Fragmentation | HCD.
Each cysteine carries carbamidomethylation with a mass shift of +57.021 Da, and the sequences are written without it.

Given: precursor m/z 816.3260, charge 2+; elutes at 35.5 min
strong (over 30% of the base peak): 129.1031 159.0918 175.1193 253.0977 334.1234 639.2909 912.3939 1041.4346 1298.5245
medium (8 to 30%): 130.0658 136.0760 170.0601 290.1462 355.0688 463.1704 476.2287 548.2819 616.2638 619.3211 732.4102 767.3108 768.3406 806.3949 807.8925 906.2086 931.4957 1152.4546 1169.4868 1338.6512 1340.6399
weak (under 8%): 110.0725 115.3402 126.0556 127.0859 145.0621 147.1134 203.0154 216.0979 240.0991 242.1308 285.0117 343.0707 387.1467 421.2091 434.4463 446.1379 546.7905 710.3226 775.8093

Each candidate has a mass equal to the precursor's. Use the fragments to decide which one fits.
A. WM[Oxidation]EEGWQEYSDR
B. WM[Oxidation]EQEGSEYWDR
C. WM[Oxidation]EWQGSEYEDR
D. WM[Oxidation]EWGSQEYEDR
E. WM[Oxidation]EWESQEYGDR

B - WM[Oxidation]EQEGSEYWDR. b and y ions matched: 6 for A, 11 for B, 6 for C, 6 for D and 6 for E.

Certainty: very high, 99%
Fragment matches: 175.1193 [y1], 290.1462 [y2], 476.2287 [y3], 639.2909 [y4], 768.3406 [y5], 912.3939 [y7], 1041.4346 [y8], 1169.4868 [y9], 1298.5245 [y10], 334.1234 [b2], 463.1704 [b3], 1152.4546 [y9-NH3], 145.0621 [int. GS], 136.0760 [immonium Y], 159.0918 [immonium W]